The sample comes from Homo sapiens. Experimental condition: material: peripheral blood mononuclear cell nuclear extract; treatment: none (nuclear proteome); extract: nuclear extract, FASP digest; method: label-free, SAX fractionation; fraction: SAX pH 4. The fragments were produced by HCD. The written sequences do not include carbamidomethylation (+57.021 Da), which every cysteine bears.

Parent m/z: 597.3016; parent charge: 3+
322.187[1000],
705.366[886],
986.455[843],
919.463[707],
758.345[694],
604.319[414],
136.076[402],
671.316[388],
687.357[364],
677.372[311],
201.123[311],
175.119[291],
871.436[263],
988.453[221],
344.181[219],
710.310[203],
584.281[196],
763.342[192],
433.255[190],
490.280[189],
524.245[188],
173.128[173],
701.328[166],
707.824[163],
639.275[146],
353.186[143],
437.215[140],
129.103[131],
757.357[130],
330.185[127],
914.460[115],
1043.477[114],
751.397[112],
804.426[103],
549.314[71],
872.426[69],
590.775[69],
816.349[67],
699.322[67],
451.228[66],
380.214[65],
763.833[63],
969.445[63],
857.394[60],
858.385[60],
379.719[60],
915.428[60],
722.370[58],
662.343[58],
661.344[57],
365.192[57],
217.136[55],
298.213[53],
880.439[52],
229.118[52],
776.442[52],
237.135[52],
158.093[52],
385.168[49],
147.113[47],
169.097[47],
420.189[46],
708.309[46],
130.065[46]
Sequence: RYLGNTVDLSSFDFR
Estimated probability: 99%
Formula: C80H120N22O25; Monoisotopic mass: 1788.8795 Da; Mass error: +1.9 ppm; Matched intensity: 70%; Bond coverage: 12 of 14; From protein: Methyl-CpG-binding domain protein 2 (MBD2, Q9UBB5); Organism: Homo sapiens; Residues whose order the peaks leave open: R1-L3
Fragment annotation:
322.187[1000] = y2,
705.366[886] = b6,
986.455[843] = y8,
919.463[707] = b8,
758.345[694] = y6,
604.319[414] = b5,
136.076[402] = imm(Y),
671.316[388] = y5,
687.357[364] = b6-18,
677.372[311] = a6,
201.123[311] = int. TV,
175.119[291] = y1,
871.436[263] = y7,
988.453[221] = ?,
344.181[219] = b6-18^2,
710.310[203] = ?,
584.281[196] = y4,
763.342[192] = ?,
433.255[190] = b3,
490.280[189] = b4,
524.245[188] = ?,
173.128[173] = int. TV-28,
701.328[166] = ?,
707.824[163] = ?,
639.275[146] = ?,
353.186[143] = b6^2,
437.215[140] = y3,
129.103[131] = ?,
757.357[130] = ?,
330.185[127] = ?,
914.460[115] = ?,
1043.477[114] = ?,
751.397[112] = ?,
804.426[103] = ?,
549.314[71] = ?,
872.426[69] = ?,
590.775[69] = ?,
816.349[67] = ?,
699.322[67] = ?,
451.228[66] = b8-18^2,
380.214[65] = ?,
763.833[63] = ?,
969.445[63] = ?,
857.394[60] = ?,
858.385[60] = ?,
379.719[60] = ?,
915.428[60] = ?,
722.370[58] = ?,
662.343[58] = ?,
661.344[57] = ?,
365.192[57] = ?,
217.136[55] = ?,
298.213[53] = ?,
880.439[52] = ?,
229.118[52] = int. DL,
776.442[52] = ?,
237.135[52] = ?,
158.093[52] = y1-17,
385.168[49] = ?,
147.113[47] = ?,
169.097[47] = ?,
420.189[46] = y3-17,
708.309[46] = ?,
130.065[46] = ?